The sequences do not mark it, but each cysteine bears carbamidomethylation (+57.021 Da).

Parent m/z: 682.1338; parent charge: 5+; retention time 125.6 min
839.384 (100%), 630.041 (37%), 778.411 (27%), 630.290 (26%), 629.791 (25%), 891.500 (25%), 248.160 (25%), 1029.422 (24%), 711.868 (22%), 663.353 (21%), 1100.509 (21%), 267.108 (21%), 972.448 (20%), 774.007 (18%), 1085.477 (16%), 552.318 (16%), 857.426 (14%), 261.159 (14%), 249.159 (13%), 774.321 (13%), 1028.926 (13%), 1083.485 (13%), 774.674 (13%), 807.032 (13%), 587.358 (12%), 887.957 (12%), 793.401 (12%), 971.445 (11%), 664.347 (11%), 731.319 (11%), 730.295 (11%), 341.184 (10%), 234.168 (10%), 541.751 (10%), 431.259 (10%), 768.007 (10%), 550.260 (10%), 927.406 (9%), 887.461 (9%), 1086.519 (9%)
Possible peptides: {"KFLYEPLPVESHLDHCMHDHFNAEIVTK": "90%"}
Modifications: only the fixed ones | Chemical formula: C154H228N40O44S2 | Precursor mass error: +1.5 ppm | Matched intensity: 43% | Backbone bonds with an ion: 8 of 27 | Taxon: Homo sapiens | Neutral mass: 3405.633 Da | Residues whose order the peaks leave open: K1-Y4, E10-L13, D14-V26, T27-K28
Fragment ions:
* 248.160 = y2
* 927.406 = y15(2+)
* 774.007 = y19(3+)
* 807.032 = y20(3+)
* 839.384 = y21(3+)
* 552.318 = b4
* 341.184 = b5(2+)
* 778.411 = b6
* 891.500 = b7
* 663.353 = b5-H2O
* 711.868 = b12-H2O(2+)
* 261.159 = int(FL)
* 550.260 = int(PVESH)

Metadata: Sample organism: Homo sapiens. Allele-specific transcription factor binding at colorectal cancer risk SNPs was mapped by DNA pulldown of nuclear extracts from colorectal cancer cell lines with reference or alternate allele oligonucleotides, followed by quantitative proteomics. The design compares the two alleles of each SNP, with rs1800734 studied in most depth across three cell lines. Conditions of this sample: strain: LoVo. Enzyme: trypsin. Note that fragmentation was by HCD.